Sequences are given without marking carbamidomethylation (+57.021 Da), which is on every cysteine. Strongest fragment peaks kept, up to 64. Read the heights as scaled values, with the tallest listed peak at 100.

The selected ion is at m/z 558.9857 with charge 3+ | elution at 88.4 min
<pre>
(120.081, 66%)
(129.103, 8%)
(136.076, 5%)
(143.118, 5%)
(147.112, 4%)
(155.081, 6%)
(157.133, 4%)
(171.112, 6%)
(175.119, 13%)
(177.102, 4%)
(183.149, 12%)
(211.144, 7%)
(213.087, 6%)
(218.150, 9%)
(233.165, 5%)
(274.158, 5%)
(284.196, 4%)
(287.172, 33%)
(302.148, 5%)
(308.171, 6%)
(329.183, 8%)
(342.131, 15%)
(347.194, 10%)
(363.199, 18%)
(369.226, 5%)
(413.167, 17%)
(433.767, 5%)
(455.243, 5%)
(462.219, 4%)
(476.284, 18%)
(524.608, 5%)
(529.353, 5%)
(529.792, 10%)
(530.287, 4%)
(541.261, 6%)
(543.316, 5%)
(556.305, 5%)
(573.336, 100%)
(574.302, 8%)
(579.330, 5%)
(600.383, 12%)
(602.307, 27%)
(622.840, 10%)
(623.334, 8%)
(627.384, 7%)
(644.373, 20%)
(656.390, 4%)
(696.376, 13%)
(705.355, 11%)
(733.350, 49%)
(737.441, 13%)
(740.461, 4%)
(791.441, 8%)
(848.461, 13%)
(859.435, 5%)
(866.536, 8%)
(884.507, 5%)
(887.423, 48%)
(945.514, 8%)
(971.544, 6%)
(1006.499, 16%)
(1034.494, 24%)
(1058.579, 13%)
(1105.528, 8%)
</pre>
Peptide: LGIFSVSSFHALVAAR
Assignment confidence: 0.99
Alternatives: none
Chemical formula: C78H123N21O20
Monoisotopic mass: 1673.9253 Da
Precursor mass error: +5.9 ppm
Bond coverage: 11 of 15
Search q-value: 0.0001
Protein's organism: Homo sapiens
Observed mass: 1673.935 Da
Matched peaks:
<pre>
(120.081, 66%) = immonium F
(129.103, 8%) = ?
(136.076, 5%) = ?
(143.118, 5%) = a2
(147.112, 4%) = ?
(155.081, 6%) = ?
(157.133, 4%) = ?
(171.112, 6%) = b2
(175.119, 13%) = y1
(177.102, 4%) = ?
(183.149, 12%) = ?
(211.144, 7%) = ?
(213.087, 6%) = ?
(218.150, 9%) = ?
(233.165, 5%) = ?
(274.158, 5%) = ?
(284.196, 4%) = b3
(287.172, 33%) = ?
(302.148, 5%) = ?
(308.171, 6%) = ?
(329.183, 8%) = ?
(342.131, 15%) = ?
(347.194, 10%) = ?
(363.199, 18%) = ?
(369.226, 5%) = y7^2
(413.167, 17%) = ?
(433.767, 5%) = ?
(455.243, 5%) = ?
(462.219, 4%) = ?
(476.284, 18%) = ?
(524.608, 5%) = ?
(529.353, 5%) = y5
(529.792, 10%) = y10^2
(530.287, 4%) = ?
(541.261, 6%) = ?
(543.316, 5%) = ?
(556.305, 5%) = ?
(573.336, 100%) = ?
(574.302, 8%) = ?
(579.330, 5%) = y11^2
(600.383, 12%) = y6
(602.307, 27%) = ?
(622.840, 10%) = y12^2
(623.334, 8%) = ?
(627.384, 7%) = ?
(644.373, 20%) = ?
(656.390, 4%) = ?
(696.376, 13%) = y13^2
(705.355, 11%) = ?
(733.350, 49%) = ?
(737.441, 13%) = y7
(740.461, 4%) = ?
(791.441, 8%) = b8
(848.461, 13%) = ?
(859.435, 5%) = ?
(866.536, 8%) = ?
(884.507, 5%) = y8
(887.423, 48%) = ?
(945.514, 8%) = ?
(971.544, 6%) = y9
(1006.499, 16%) = ?
(1034.494, 24%) = ?
(1058.579, 13%) = y10
(1105.528, 8%) = ?
</pre>

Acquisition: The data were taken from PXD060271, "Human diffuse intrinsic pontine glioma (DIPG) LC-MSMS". The sample is from Homo sapiens. Sample conditions: material: cells; extract: anti-Flag immunoprecipitation. Digestion was done with trypsin. MS instrument: Q Exactive HF | fragmentation: HCD.